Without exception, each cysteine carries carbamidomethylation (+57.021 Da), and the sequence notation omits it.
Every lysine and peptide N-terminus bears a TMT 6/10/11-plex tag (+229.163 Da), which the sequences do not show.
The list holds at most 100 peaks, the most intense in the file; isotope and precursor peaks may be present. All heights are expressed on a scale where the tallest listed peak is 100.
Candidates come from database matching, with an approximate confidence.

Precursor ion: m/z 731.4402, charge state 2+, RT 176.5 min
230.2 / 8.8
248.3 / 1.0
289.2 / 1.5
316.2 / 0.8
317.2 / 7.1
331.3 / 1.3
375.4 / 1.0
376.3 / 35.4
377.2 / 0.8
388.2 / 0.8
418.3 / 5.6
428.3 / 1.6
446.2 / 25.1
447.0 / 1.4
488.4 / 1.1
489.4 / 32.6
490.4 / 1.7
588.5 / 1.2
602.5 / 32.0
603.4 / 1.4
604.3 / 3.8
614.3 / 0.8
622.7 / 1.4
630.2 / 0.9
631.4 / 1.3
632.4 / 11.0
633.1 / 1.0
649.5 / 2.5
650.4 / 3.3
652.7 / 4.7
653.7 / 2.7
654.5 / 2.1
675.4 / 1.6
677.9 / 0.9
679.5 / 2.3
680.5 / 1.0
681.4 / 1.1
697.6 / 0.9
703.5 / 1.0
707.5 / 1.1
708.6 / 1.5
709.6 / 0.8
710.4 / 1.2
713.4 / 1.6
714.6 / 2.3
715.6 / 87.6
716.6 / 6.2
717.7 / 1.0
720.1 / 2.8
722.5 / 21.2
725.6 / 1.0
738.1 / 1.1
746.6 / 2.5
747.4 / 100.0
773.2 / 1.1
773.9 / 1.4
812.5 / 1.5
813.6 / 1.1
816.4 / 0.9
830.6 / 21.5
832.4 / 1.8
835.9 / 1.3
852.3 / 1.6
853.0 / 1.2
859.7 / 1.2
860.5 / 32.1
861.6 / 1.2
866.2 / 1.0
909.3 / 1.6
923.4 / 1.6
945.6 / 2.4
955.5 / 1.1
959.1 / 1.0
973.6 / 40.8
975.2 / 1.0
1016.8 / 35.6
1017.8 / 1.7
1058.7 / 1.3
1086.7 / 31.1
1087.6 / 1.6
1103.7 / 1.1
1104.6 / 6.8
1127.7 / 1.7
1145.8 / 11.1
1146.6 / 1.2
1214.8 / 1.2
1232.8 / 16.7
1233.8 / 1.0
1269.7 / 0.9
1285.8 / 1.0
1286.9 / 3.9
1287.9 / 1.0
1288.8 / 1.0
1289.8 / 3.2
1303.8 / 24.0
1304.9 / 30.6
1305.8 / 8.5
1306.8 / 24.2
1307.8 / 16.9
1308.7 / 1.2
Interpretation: SEWDILLK
Assignment confidence: 99%
Mods: only the fixed ones
Monoisotopic mass: 1460.8645 Da
Precursor error: +0.9 ppm
Source protein: S-adenosylmethionine decarboxylase proenzyme (AMD1, P17707)
Protein positions: 38-45
Organism: Homo sapiens
Measured neutral mass: 1460.866 Da
Residues whose order the peaks leave open: none
Peak annotations:
b4 747.4
y4 715.6
b6 973.6
y6 1016.8
y1 376.3
y2 489.4
b5 860.5
y3 602.5
b7 1086.7
b2 446.2
y5 830.6
prec-H2O^2 722.5
y7 1145.8
b3 632.4
b1 317.2
y4+i 716.6
a2 418.3
a3 604.3
a6 945.6
y2+i 490.4
y6+i 1017.8
b7+i 1087.6
y3+i 603.4
b5+i 861.6
y7+i 1146.6
y1+i 377.2

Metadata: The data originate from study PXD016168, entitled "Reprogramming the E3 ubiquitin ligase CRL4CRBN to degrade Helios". Species sampled: Homo sapiens. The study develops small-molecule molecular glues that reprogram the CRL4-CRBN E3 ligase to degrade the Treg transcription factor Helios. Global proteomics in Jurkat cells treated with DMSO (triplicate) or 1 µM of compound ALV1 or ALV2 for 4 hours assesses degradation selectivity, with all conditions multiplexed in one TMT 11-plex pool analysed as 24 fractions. Recorded for this sample: run type: fraction series; strain: Jurkat; material: cells; health: T-cell acute lymphoblastic leukemia cell line; time: 4 hours; tmt channels: vehicle (DMSO) x3, ALV1 1 µM, ALV2 1 µM; fraction: 15. The digestion used trypsin. These are CID spectra acquired on Orbitrap Fusion Lumos. The fragment scans are low resolution (about ±0.5 m/z).